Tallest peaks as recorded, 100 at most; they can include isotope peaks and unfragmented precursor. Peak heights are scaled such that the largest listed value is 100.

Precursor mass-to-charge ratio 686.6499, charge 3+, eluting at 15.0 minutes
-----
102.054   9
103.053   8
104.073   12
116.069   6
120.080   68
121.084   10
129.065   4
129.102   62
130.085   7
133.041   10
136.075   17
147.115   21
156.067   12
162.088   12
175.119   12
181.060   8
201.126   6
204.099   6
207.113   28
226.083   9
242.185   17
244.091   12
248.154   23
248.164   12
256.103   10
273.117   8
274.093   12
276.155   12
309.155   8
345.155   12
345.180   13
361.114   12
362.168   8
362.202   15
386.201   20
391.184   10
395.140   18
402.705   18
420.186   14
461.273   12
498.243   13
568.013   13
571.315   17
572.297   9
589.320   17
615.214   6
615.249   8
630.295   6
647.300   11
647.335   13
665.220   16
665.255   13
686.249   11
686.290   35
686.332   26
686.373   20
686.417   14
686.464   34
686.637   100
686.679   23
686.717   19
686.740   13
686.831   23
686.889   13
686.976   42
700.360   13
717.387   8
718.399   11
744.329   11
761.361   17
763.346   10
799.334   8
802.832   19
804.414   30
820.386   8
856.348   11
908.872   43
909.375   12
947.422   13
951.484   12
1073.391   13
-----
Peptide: FSGQLNNEGC[+57.0215]FSQQVNTK, 99%
Formula: C86H132N26O31S | Calculated monoisotopic mass: 2056.9273 Da | Precursor error: +0.3 ppm | Share of listed intensity explained: 37% | Measured neutral mass: 2056.928 Da | Order not shown by the fragments: F1-Q4, E8-G9
Ions assigned: 147.115 [y(1)], 248.164 [y(2)], 362.202 [y(3)], 461.273 [y(4)], 589.320 [y(5)], 717.387 [y(6)], 804.414 [y(7)], 951.484 [y(8)], 763.346 [y(13)++], 420.186 [b(4)], 761.361 [b(7)], 947.422 [b(9)], 129.102 [y(1)-H2O], 130.085 [y(1)-NH3], 116.069 [y(2)-NH3++], 345.180 [y(3)-NH3], 571.315 [y(5)-H2O], 572.297 [y(5)-NH3], 700.360 [y(6)-NH3], 630.295 [b(6)-NH3], 744.329 [b(7)-NH3], 207.113 [a(2)], 273.117 [internal SGQ], 386.201 [internal SGQL], 395.140 [internal C[+57.0215]FS], 102.054 [E immonium], 120.080 [F immonium], 133.041 [C(cam) immonium], 121.084 [F immonium isotope]

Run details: The digesting enzyme was trypsin. How were the ions fragmented? By HCD.